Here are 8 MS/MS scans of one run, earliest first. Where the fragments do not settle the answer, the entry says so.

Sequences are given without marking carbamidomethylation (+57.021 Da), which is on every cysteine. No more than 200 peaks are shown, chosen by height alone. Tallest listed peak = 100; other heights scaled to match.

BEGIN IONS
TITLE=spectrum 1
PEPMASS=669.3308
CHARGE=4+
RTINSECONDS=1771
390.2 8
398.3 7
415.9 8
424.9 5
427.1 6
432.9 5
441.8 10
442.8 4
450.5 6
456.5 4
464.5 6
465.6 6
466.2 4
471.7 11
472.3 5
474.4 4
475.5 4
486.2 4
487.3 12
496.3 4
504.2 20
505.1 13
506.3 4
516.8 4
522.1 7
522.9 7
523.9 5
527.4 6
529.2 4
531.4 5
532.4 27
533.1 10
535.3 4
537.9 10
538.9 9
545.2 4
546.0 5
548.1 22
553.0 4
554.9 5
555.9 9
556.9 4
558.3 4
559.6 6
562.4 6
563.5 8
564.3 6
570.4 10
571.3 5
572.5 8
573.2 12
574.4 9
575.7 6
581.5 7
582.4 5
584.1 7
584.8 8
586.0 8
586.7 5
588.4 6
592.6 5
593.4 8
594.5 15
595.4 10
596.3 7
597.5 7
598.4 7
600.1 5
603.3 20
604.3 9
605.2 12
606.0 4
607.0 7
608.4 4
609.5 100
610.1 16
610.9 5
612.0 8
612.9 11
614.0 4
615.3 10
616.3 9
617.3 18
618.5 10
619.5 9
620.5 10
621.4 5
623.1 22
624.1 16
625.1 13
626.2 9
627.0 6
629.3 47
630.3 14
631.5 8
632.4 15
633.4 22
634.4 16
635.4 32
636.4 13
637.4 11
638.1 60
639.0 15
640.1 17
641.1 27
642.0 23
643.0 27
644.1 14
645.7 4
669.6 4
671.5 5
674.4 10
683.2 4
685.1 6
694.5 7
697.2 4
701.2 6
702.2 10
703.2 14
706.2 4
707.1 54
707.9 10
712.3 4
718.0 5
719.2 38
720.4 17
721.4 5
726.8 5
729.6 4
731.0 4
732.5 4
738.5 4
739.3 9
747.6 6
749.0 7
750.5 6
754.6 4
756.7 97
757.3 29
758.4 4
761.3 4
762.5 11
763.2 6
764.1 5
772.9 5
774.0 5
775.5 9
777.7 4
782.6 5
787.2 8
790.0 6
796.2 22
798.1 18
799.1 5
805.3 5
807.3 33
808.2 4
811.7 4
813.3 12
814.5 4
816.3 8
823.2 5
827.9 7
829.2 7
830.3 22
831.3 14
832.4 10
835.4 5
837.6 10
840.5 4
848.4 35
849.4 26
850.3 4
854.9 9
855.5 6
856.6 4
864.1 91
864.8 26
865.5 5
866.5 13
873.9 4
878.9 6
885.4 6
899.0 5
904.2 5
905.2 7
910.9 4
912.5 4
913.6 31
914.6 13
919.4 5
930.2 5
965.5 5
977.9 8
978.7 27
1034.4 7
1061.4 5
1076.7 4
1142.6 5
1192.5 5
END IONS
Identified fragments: 390.2 [y3]; 504.2 [y4]; 609.5 [b18 3+]; 632.4 [y5]; 707.1 [b14 2+]; 719.2 [y6]; 720.4 [y6 isotope]; 756.7 [b15 2+]; 807.3 [b16 2+]; 848.4 [y7]; 864.1 [b17 2+]; 913.6 [b18 2+]
First choice: KTGTKPSAEPQSEAVTNVESQNTNR isolated at M+1
Estimated confidence: 95%
Theoretical neutral mass: 2672.3002 Da | Cleavages seen: 9 of 24 | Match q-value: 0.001 | Observed mass: 2673.294 Da (M+1 peak)

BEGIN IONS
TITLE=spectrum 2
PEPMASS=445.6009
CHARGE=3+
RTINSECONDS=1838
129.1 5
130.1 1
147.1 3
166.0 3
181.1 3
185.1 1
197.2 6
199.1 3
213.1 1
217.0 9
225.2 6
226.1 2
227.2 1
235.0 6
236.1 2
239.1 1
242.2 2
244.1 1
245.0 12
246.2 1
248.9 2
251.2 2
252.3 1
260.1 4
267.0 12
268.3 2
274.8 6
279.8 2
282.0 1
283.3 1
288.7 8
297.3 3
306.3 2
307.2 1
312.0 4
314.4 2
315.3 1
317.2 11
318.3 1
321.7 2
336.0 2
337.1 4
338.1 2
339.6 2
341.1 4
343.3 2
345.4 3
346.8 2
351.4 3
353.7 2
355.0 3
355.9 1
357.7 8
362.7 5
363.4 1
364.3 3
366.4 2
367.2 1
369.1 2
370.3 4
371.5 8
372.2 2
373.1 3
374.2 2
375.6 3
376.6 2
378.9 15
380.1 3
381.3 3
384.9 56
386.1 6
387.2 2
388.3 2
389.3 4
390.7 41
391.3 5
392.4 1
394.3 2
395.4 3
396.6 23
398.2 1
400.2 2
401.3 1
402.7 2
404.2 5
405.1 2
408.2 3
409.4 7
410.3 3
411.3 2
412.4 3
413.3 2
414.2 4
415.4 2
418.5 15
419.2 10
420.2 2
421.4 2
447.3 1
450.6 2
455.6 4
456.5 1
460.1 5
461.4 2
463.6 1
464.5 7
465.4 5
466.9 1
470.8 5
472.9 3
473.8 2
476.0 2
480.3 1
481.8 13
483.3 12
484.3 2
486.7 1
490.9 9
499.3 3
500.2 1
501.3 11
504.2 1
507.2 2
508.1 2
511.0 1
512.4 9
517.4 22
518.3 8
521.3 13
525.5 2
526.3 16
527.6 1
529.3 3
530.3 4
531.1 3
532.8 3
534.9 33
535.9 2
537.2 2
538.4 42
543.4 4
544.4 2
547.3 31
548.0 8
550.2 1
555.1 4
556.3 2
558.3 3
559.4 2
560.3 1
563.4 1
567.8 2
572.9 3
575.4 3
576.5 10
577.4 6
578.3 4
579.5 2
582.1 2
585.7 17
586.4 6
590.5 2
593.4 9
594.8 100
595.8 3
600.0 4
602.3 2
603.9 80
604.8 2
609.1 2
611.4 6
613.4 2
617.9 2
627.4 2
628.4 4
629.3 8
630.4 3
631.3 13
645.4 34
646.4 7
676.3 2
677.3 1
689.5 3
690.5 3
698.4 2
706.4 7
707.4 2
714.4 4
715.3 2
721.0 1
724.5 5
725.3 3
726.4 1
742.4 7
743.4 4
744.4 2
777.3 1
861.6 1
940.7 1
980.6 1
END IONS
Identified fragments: 166.0 [y1]; 267.0 [y2]; 390.7 [b10 3+]; 404.2 [y3]; 405.1 [y3 isotope]; 481.8 [y8-H2O 2+]; 483.3 [y4-H2O]; 484.3 [y4-H2O isotope]; 490.9 [y8 2+]; 501.3 [y4]; 534.9 [b9 2+]; 538.4 [y9-H2O 2+]; 547.3 [y9 2+]; 576.5 [b10-H2O 2+]; 585.7 [b10 2+]; 593.4 [b5]; 594.8 [y10-H2O 2+]; 603.9 [y10 2+]; 629.3 [y5]; 630.4 [y5 isotope]; 706.4 [b6]; 707.4 [b6 isotope]; 742.4 [y6]; 743.4 [y6 isotope]
First choice: KLITHLKPHTF
Estimated confidence: 99%
Theoretical neutral mass: 1333.7870 Da | Cleavages seen: 9 of 10 | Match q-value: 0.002 | Observed mass: 1333.781 Da | Peptide ends: one end was not made by the enzyme

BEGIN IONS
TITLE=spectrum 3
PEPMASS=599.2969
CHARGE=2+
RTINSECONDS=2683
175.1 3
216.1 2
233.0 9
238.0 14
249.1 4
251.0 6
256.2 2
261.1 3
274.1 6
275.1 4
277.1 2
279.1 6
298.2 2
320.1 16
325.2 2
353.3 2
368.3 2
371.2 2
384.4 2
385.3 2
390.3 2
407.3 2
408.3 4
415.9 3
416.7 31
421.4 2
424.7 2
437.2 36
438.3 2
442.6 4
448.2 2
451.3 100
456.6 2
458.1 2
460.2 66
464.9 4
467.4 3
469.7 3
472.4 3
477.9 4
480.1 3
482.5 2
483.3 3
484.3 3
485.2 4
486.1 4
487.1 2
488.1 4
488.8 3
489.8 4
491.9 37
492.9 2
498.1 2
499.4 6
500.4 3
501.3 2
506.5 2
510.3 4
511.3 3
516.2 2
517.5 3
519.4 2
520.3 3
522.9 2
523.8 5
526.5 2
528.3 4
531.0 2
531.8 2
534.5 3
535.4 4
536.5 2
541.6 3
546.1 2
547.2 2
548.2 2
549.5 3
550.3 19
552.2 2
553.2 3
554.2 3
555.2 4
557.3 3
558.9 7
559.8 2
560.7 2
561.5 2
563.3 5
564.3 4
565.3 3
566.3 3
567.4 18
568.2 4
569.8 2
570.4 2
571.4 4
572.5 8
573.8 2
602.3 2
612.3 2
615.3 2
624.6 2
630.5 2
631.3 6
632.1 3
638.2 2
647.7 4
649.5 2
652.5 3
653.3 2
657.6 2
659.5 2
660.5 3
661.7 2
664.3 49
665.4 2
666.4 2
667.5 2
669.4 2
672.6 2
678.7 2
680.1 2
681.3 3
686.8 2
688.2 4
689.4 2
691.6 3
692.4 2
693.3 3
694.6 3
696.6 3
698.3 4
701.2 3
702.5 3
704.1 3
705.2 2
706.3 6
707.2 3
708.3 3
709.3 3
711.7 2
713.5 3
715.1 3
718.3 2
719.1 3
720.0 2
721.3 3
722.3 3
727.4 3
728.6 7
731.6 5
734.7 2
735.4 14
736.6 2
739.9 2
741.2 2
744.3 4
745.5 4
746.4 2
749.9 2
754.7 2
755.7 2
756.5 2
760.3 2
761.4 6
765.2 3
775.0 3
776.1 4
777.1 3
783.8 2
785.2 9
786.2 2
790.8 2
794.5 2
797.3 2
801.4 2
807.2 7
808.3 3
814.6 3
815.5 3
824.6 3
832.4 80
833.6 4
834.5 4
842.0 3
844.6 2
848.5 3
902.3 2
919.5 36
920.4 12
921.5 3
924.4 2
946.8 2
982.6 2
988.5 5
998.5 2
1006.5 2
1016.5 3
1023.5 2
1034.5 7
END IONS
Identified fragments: 175.1 [y1]; 251.0 [a2]; 261.1 [b2-H2O]; 274.1 [y2]; 279.1 [b2]; 416.7 [y7 2+]; 437.2 [y3]; 438.3 [y3 isotope]; 451.3 [y8-H2O 2+]; 460.2 [y8 2+]; 550.3 [y4]; 664.3 [y5]; 665.4 [y5 isotope]; 735.4 [y6]; 736.6 [y6 isotope]; 744.3 [b7-NH3]; 761.4 [b7]; 832.4 [y7]; 919.5 [y8]; 920.4 [y8 isotope]; 924.4 [b8]; 1006.5 [b9-NH3]; 1023.5 [b9]; 1034.5 [y9]
First choice: YS(+27.99)SPANLYVR
Estimated confidence: 85%
Other possibilities: anything else, probability 15%
Theoretical neutral mass: 1196.5826 Da | Cleavages seen: 9 of 9 | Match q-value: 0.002 | Observed mass: 1196.579 Da

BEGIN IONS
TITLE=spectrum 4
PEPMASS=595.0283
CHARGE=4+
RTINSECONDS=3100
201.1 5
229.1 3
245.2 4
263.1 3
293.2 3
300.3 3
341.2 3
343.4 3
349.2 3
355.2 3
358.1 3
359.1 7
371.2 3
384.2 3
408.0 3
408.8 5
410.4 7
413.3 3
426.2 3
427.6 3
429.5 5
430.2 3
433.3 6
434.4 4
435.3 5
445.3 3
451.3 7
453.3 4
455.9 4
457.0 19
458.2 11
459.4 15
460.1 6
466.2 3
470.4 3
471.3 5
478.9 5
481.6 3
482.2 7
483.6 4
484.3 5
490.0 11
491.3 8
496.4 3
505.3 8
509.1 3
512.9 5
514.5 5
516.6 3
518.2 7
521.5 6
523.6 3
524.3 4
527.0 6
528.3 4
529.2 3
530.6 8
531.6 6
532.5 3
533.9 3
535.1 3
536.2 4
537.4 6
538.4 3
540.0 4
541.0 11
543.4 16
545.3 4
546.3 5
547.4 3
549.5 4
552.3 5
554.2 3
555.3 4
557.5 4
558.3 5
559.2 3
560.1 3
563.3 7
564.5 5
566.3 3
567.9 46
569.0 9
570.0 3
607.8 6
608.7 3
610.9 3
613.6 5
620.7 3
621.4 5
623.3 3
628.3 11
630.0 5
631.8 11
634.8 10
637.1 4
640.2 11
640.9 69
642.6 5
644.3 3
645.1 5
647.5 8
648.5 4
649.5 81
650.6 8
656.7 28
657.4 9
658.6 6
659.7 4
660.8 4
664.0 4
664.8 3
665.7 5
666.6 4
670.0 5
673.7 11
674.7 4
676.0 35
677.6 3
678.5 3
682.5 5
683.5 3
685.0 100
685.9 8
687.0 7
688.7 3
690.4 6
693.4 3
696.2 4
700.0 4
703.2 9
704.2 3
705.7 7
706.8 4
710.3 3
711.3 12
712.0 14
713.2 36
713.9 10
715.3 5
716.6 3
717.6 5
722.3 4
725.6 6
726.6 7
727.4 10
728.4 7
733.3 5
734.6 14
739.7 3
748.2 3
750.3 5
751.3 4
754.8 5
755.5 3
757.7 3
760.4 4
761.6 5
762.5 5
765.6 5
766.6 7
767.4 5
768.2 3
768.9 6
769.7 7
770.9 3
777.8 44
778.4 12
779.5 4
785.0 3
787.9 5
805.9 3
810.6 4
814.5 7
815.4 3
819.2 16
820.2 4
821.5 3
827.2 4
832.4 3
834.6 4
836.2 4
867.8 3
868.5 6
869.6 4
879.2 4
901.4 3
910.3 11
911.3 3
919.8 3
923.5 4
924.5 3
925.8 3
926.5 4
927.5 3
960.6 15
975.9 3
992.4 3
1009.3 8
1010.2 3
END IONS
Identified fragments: 359.1 [b3]; 457.0 [y13 3+]; 490.0 [y14 3+]; 541.0 [b9 2+]; 543.4 [y15 3+]; 640.9 [y17 3+]; 649.5 [y12 2+]; 673.7 [y18 3+]; 676.0 [y13-H2O 2+]; 685.0 [y13 2+]; 712.0 [y19 3+]; 734.6 [y14 2+]; 750.3 [b6]; 868.5 [y8]; 869.6 [y8 isotope]; 910.3 [b7]; 911.3 [b7 isotope]; 960.6 [y17 2+]
First choice: DENVYECVAQN(+0.98)SVGEITIHAK
Estimated confidence: 55%
Other possibilities: DENVYECVAQ(+0.98)NSVGEITIHAK, probability 35%
The peaks do not settle the modification site.
From protein: Receptor-type tyrosine-protein phosphatase S (Ptprs, B0V2N1) | Observed mass: 2376.084 Da

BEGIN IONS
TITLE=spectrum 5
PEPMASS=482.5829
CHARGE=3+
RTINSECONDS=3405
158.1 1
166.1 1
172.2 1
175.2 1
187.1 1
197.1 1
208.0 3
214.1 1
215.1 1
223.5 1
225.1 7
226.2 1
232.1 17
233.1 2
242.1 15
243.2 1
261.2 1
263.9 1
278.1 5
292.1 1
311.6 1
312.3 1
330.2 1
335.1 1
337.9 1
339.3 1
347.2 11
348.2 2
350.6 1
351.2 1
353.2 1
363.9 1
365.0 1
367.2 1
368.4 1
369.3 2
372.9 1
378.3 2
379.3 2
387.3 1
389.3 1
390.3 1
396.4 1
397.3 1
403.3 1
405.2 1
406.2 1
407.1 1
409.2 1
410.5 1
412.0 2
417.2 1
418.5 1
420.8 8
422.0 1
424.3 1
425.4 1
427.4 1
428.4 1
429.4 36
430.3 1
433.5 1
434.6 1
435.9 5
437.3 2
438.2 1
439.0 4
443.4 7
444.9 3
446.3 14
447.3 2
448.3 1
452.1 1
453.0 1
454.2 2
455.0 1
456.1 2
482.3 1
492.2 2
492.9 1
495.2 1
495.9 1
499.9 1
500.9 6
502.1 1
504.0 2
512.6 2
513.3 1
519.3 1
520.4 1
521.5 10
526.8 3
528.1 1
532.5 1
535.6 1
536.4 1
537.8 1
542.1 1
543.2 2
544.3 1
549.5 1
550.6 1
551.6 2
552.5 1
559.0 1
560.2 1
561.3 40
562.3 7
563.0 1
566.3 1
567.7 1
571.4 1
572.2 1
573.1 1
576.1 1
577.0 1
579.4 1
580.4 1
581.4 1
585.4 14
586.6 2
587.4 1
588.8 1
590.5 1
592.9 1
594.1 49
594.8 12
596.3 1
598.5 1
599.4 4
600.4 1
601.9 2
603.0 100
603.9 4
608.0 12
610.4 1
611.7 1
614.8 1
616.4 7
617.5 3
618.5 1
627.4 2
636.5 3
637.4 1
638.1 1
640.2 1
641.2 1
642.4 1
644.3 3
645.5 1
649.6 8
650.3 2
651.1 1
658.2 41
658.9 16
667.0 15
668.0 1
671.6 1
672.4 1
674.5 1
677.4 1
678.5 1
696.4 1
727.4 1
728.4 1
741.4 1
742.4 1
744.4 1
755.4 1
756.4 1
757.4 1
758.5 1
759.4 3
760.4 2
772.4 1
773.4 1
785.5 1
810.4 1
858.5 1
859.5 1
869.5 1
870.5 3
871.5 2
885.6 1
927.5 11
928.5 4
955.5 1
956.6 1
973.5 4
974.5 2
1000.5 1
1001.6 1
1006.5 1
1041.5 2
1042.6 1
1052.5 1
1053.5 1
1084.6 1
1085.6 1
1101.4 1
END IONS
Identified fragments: 225.1 [b2-NH3]; 232.1 [y2]; 242.1 [b2]; 347.2 [y3]; 435.9 [y8 2+]; 443.4 [b8 2+]; 446.3 [y4]; 447.3 [y4 isotope]; 500.9 [b9 2+]; 521.5 [y10 2+]; 561.3 [y5]; 562.3 [y5 isotope]; 603.0 [y11 2+]; 608.0 [b11 2+]; 636.5 [b12 2+]; 667.0 [y12 2+]; 870.5 [y8]; 871.5 [y8 isotope]; 927.5 [y9]; 928.5 [y9 isotope]
First choice: IQYNGLT(-18.01)LDVDGR
Estimated confidence: 90%
Theoretical neutral mass: 1444.7310 Da | Cleavages seen: 10 of 12 | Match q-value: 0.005 | Observed mass: 1444.727 Da

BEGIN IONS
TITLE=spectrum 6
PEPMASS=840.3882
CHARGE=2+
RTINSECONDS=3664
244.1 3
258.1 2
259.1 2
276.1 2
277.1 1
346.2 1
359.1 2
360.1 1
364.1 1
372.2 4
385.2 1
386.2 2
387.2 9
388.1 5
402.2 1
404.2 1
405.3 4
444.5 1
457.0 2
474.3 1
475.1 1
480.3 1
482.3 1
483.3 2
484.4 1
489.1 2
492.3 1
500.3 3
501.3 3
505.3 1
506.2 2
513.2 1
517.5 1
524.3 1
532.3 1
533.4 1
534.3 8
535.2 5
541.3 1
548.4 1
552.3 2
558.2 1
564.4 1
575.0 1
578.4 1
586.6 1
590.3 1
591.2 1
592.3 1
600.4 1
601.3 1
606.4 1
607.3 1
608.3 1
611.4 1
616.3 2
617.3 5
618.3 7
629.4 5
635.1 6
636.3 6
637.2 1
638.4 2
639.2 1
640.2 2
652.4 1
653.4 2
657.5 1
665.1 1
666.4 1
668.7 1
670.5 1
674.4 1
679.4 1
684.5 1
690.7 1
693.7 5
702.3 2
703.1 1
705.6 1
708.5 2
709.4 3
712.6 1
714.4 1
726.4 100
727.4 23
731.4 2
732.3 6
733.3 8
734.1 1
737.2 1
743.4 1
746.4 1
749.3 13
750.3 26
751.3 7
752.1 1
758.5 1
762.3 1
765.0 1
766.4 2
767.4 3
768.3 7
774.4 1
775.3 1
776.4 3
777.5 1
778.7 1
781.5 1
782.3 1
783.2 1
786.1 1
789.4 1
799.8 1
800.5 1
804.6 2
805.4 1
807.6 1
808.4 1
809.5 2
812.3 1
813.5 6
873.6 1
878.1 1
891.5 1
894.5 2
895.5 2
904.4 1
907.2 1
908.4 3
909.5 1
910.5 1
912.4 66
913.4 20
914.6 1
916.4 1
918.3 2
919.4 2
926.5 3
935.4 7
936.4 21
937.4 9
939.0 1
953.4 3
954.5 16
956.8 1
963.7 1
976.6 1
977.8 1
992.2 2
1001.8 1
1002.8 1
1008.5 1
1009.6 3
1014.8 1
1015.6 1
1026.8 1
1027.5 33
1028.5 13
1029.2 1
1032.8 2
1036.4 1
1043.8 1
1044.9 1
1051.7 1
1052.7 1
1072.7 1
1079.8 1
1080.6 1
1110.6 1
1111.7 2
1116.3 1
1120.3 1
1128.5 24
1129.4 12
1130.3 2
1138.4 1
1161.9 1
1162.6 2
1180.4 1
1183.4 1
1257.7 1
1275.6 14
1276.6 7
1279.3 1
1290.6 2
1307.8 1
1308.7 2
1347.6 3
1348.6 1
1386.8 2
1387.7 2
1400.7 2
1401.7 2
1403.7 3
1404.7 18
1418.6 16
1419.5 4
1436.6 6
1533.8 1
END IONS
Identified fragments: 244.1 [y2]; 258.1 [b2-H2O]; 372.2 [y4]; 387.2 [b3-H2O]; 483.3 [y5-NH3]; 500.3 [y5]; 534.3 [b4-H2O]; 552.3 [b4]; 629.4 [y6]; 636.3 [b5-NH3]; 637.2 [b5-NH3 isotope]; 638.4 [y11 2+]; 709.4 [y7-NH3]; 726.4 [y7]; 727.4 [y7 isotope]; 750.3 [b6-H2O]; 768.3 [b6]; 776.4 [y13 2+]; 912.4 [y8]; 913.4 [y8 isotope]; 936.4 [b7-H2O]; 954.5 [b7]; 1009.6 [y9-H2O]; 1027.5 [y9]; 1028.5 [y9 isotope]; 1128.5 [y10]; 1129.4 [y10 isotope]; 1275.6 [y11]; 1276.6 [y11 isotope]; 1290.6 [b10-H2O]; 1347.6 [b11-H2O]; 1386.8 [y12-H2O]; 1387.7 [y12-H2O isotope]; 1404.7 [y12]; 1418.6 [b12-H2O]; 1436.6 [b12]
First choice: QFQ(+0.98)FTDWPEQGAPK
Estimated confidence: 85%
Other possibilities: Q(+0.98)FQFTDWPEQGAPK, probability 10%
The peaks do not settle the modification site.
Theoretical neutral mass: 1678.7627 Da | Cleavages seen: 11 of 13 | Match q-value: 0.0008 | Observed mass: 1678.762 Da

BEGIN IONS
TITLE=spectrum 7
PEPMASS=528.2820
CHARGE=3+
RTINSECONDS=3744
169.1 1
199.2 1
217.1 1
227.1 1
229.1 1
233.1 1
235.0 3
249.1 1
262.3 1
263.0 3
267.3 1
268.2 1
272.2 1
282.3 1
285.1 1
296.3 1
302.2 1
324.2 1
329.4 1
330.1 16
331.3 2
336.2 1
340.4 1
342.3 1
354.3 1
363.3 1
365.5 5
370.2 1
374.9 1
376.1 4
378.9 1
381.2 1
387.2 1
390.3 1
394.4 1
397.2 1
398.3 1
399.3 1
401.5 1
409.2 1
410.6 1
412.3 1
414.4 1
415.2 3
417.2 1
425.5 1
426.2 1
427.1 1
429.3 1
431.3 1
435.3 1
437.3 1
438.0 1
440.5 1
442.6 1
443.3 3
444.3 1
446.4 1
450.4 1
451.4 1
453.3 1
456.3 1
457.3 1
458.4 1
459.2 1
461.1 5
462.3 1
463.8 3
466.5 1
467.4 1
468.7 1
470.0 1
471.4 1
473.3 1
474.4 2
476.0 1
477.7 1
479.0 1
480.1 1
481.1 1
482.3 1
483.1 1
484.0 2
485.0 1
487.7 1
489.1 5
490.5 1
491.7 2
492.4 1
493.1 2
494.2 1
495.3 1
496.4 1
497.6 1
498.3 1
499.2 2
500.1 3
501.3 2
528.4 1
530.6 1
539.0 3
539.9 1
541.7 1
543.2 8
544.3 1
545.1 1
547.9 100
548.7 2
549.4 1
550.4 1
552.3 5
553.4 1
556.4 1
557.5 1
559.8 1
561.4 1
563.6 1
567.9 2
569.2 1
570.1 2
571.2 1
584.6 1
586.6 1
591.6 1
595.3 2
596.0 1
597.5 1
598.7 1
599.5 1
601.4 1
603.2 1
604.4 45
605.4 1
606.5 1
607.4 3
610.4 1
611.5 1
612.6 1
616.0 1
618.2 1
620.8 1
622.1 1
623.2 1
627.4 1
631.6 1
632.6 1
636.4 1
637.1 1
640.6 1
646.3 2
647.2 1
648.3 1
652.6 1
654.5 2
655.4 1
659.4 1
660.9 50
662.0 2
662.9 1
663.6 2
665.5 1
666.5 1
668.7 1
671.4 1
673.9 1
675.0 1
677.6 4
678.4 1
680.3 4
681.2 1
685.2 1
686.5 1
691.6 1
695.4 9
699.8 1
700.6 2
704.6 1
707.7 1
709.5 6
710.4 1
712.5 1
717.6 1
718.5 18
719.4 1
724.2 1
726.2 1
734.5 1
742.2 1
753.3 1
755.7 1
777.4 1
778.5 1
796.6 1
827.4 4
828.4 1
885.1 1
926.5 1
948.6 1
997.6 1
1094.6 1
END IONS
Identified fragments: 235.0 [a2]; 263.0 [b2]; 365.5 [y10 3+]; 376.1 [b3]; 443.3 [b8-H2O 2+]; 463.8 [y8 2+]; 489.1 [b4]; 499.2 [y9 2+]; 543.2 [y5]; 544.3 [y5 isotope]; 547.9 [y10 2+]; 604.4 [y11 2+]; 660.9 [y12 2+]; 680.3 [y6]; 681.2 [y6 isotope]; 709.5 [y13-H2O 2+]; 718.5 [y13 2+]; 827.4 [y7]; 828.4 [y7 isotope]
First choice: FS(+27.99)ILPAVFHPGNQK
Estimated confidence: 75%
Other possibilities: (+27.99)-FSILPAVFHPGNQK, probability 15%
The peaks do not settle the modification site.
Observed mass: 1581.824 Da

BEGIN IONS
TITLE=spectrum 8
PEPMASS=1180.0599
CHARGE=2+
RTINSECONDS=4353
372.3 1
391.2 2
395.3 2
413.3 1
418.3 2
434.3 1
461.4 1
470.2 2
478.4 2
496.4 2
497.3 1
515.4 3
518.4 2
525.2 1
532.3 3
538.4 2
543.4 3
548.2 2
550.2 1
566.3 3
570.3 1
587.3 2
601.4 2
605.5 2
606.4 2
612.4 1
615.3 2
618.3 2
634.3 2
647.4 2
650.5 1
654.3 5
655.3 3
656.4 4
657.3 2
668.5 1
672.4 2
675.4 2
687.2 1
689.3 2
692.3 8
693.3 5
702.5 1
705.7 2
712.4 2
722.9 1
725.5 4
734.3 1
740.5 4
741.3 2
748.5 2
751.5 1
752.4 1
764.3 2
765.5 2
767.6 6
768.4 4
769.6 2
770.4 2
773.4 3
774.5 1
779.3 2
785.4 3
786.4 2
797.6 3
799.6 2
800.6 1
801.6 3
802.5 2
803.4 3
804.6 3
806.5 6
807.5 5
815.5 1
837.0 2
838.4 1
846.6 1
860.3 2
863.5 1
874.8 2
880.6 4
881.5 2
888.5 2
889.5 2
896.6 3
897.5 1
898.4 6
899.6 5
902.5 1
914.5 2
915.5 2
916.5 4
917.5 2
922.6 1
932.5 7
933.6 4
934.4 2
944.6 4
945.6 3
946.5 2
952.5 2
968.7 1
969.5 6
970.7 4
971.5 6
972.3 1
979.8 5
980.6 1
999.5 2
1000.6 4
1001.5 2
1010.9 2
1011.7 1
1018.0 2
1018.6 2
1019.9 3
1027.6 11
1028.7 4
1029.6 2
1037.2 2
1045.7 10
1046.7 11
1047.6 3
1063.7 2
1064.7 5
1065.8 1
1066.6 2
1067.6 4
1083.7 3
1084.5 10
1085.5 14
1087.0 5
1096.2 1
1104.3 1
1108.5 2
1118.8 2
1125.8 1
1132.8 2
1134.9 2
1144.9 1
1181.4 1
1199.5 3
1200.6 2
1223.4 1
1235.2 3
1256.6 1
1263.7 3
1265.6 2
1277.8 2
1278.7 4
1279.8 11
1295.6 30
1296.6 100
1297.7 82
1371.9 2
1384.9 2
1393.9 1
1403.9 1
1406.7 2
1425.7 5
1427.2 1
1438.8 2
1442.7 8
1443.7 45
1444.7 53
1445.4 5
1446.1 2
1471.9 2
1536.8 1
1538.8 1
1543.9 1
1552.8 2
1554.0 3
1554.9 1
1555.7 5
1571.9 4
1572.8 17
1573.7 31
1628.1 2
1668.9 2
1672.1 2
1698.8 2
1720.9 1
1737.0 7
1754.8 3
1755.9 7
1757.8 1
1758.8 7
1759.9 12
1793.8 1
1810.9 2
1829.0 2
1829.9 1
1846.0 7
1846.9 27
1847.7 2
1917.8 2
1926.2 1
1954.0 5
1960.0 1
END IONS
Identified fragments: 601.4 [b6]; 692.3 [y6]; 807.5 [y7]; 916.5 [b8]; 917.5 [b8 isotope]; 952.5 [y8-H2O]; 1027.6 [y17-H2O 2+]; 1045.7 [b9-H2O]; 1046.7 [b9-NH3]; 1047.6 [b9-NH3 isotope]; 1063.7 [b9]; 1066.6 [y9-H2O]; 1084.5 [y9]; 1278.7 [y11-H2O]; 1279.8 [y11-NH3]; 1296.6 [y11]; 1297.7 [y11 isotope]; 1425.7 [y12-H2O]; 1443.7 [y12]; 1552.8 [b13]; 1555.7 [y13-NH3]; 1572.8 [y13]; 1754.8 [b15]; 1758.8 [y14]
First choice: TSVLLSWEFPDNYN(+0.98)SPTPYK
Estimated confidence: 55%
Other possibilities: TSVLLSWEFPDN(+0.98)YNSPTPYK, probability 40%
The peaks do not settle the modification site.
Observed mass: 2358.105 Da

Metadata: Species listed for the study: Mus musculus and Rattus norvegicus. Sample conditions: material: brain membrane fraction; treatment: affinity purification with anti-PTPRS; method: Orbitrap Elite, CID top10. The proteins underwent trypsin digestion. The fragmentation method was CID. The fragment scans are low resolution (about ±0.5 m/z).